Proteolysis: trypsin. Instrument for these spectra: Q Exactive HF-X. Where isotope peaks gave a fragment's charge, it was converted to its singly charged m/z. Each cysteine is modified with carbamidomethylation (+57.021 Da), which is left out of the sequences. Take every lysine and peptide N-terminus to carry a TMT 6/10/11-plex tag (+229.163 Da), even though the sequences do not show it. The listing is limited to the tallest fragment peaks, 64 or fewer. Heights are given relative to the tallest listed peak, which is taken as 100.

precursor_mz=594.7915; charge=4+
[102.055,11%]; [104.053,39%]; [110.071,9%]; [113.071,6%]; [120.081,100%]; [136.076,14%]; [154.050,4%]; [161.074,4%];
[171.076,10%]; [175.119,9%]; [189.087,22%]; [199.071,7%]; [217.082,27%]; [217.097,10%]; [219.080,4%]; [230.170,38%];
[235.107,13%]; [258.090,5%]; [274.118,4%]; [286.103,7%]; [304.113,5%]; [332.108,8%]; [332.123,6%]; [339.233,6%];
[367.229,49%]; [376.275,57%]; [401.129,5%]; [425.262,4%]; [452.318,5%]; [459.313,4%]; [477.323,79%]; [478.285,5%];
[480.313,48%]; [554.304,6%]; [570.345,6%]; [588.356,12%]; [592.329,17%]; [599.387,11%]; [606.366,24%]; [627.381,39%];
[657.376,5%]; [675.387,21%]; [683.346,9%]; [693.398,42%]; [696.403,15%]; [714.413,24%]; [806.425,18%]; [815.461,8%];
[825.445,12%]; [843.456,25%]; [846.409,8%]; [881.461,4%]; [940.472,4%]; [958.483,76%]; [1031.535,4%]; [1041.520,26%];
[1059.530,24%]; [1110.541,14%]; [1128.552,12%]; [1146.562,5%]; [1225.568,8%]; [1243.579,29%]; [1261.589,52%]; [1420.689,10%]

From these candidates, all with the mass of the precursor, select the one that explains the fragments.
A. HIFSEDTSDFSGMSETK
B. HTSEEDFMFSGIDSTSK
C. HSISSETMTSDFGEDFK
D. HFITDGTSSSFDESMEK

Choose A, HIFSEDTSDFSGMSETK. Totals of matched b and y ions: 14 for A, 2 for B, 2 for C and 4 for D.

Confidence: 99%
Explained peaks:
ion	m/z
immonium E	102.055
immonium M	104.053
immonium H	110.071
immonium F	120.081
internal TS-18	171.076
internal TS	189.087
internal SE-18	199.071
internal SE	217.082
internal FS-18	217.097
internal MS	219.080
tag ion	230.170
internal FS	235.107
internal DTS-18	286.103
internal DTS	304.113
internal SED	332.108
a1	339.233
b1	367.229
y1	376.275
a2	452.318
y2-18	459.313
y2	477.323
b2	480.313
y3-18	588.356
a3	599.387
y3	606.366
b3	627.381
y4-18	675.387
y4	693.398
b4-18	696.403
b4	714.413
y5-18	806.425
a5	815.461
b5-18	825.445
b5	843.456
y6	881.461
b6-18	940.472
b6	958.483
a7	1031.535
b7-18	1041.520
b7	1059.530
b8-18	1128.552
b8	1146.562
b9-18	1243.579
b9	1261.589